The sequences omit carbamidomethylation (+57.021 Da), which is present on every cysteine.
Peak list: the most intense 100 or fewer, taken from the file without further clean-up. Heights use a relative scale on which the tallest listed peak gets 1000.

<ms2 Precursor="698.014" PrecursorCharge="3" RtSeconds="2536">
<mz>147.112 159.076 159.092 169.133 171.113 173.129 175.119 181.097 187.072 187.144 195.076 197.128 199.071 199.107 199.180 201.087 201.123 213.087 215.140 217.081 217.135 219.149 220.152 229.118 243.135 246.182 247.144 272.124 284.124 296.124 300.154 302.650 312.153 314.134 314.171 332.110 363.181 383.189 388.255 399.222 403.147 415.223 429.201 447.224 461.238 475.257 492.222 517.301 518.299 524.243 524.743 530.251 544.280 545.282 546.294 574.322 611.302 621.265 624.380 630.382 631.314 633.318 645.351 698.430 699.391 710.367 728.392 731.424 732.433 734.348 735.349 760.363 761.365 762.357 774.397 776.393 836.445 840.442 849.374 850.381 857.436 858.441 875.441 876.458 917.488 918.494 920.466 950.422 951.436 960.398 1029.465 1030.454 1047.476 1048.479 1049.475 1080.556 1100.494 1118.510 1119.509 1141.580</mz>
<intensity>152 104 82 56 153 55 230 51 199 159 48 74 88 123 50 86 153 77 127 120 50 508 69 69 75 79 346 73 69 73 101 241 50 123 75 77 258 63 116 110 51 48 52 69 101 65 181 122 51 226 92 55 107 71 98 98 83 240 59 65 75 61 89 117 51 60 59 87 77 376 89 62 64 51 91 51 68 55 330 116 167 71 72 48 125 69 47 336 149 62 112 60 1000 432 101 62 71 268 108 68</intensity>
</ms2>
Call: FVVDLAETVAPTDIEEGMR
Estimated probability: 0.99
Modified residues: none
Calculated monoisotopic mass: 2091.0194 Da
Backbone bonds with an ion: 14 of 18
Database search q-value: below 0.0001
Protein: 26S proteasome regulatory subunit 7 (EmuJ_000119000, A0A087VYW8)
Position in protein: 120-138
Organism: Echinococcus multilocularis
Measured neutral mass: 2091.020 Da
Residues the ladder does not order: F1-V2, V3-D4, A6-E7, G17-M18
What each peak is:
y(9) 1047.476
a(2) 219.149
y(9) 13C 1048.479
y(6) 734.348
b(2) 247.144
y(8) 950.422
y(7) 849.374
y(10) 1118.510
y(3) 363.181
y(5) 621.265
y(1) 175.119
y(9)++ 524.243
int EG 187.072
y(4) 492.222
b(8)-H2O 857.436
int TV 201.123
int VA 171.113
int IE-CO 215.140
int PTD 314.134
int PT 199.107
int TD 217.081
y(7) 13C 850.381
y(9)-H2O 1029.465
int VDLA 399.222
y(10) 13C 1119.509
int EG-CO 159.076
y(9) 13C2 1049.475
int DLA 300.154
b(4) 461.238
b(5) 574.322
y(9)++ 13C 524.743
b(7) 774.397
y(6) 13C 735.349
int TD-H2O 199.071
int AE 201.087
int VVD 314.171
int IE 243.135
int PTD-H2O 296.124
b(8) 875.441
y(10)-H2O 1100.494
b(8)-H2O 13C 858.441
a(2) 13C 220.152
int DL 229.118
y(9)-NH3 1030.454
int TV-CO 173.129
int PT-H2O 181.097

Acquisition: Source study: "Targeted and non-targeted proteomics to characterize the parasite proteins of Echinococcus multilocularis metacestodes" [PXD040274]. Sample species: Echinococcus multilocularis. The sample: material: metacestode vesicle tissue; method: nanoLC C18, Q Exactive, data-dependent label-free. The digestion used trypsin. The peptide ions were fragmented by HCD.